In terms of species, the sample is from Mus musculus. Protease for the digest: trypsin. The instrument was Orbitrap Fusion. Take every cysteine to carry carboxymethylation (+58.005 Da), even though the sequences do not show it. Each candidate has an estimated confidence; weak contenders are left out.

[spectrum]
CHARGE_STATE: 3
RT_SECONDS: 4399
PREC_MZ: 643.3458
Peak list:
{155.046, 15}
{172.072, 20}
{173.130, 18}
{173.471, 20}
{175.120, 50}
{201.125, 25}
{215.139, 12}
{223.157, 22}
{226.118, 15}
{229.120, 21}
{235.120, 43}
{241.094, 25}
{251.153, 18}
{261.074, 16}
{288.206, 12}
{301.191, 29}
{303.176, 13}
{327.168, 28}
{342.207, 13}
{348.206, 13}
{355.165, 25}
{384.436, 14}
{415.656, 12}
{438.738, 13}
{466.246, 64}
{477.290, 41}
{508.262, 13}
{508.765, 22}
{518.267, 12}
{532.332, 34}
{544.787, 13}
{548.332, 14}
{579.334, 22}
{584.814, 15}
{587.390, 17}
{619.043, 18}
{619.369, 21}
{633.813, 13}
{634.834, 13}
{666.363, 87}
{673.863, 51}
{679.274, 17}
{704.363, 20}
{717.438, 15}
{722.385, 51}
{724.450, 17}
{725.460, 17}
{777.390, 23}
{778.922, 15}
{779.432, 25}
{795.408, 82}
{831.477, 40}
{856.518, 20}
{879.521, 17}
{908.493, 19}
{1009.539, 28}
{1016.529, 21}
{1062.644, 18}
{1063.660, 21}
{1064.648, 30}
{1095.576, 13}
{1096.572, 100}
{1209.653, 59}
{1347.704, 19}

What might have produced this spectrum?
GNSILPHISTLESIYQR (prob. 0.99)

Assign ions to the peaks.
m/z 155.046: b2-NH3
m/z 172.072: b2
m/z 173.130: int SI-CO
m/z 175.120: y1
m/z 201.125: int SI
m/z 215.139: int TL
m/z 223.157: int HI-CO
m/z 235.120: int PH
m/z 241.094: b3-H2O
m/z 251.153: int HI
m/z 303.176: y2
m/z 348.206: int LPH
m/z 355.165: b4-NH3
m/z 466.246: y3
m/z 579.334: y4
m/z 666.363: y5
m/z 673.863: y11^2+
m/z 722.385: y12^2+
m/z 777.390: y6-H2O
m/z 778.922: y13^2+
m/z 795.408: y6
m/z 908.493: y7
m/z 1009.539: y8
m/z 1096.572: y9
m/z 1209.653: y10
Probably co-isolated: APGPGLAQGLPQLHSLVLR (3+, m/z 642.04): b3 226.118, y2 288.206, y5 587.390, y6 724.450, y9 1062.644